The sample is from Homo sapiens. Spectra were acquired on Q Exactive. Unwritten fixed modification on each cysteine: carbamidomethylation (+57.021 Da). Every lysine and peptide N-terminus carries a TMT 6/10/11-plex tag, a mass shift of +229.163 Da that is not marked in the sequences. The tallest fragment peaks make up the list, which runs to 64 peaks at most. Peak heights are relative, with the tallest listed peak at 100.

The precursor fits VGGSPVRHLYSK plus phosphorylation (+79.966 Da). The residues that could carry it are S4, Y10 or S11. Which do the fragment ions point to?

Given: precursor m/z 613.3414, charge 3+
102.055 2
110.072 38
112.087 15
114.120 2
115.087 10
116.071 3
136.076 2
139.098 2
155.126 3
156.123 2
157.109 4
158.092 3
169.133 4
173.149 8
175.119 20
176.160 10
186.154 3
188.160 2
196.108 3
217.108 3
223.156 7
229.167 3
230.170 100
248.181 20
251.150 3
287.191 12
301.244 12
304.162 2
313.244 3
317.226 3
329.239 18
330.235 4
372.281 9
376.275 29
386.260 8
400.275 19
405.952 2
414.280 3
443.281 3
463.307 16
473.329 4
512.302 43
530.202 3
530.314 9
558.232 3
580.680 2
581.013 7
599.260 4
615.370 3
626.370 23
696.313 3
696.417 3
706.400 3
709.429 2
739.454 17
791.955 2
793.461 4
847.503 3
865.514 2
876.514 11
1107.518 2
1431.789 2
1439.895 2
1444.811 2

S4 bears the modification, and the peptide is VGGS[Phospho]PVRHLYSK. On the basis of y3 at 626.370, y4 at 739.454 and y5 at 876.514, the site that fits is S4, not Y10. Placement on S4 fits y2 at 463.307, y3 at 626.370 and y4 at 739.454; placement on S11 does not.

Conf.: 99%
Peak annotations: imm. H = 110.072 | imm. R-NH3 = 112.087 | imm. Y = 136.076 | internal HL-CO = 223.156 | intact tag = 230.170 | internal HL = 251.150 | a1 = 301.244 | b1 = 329.239 | y1 = 376.275 | b2 = 386.260 | b3 = 443.281 | y2 = 463.307 | b4-H3PO4 = 512.302 | parent-H3PO4^3 = 580.680 | y3 = 626.370 | y11-H3PO4^2 = 706.400 | y4 = 739.454 | y5 = 876.514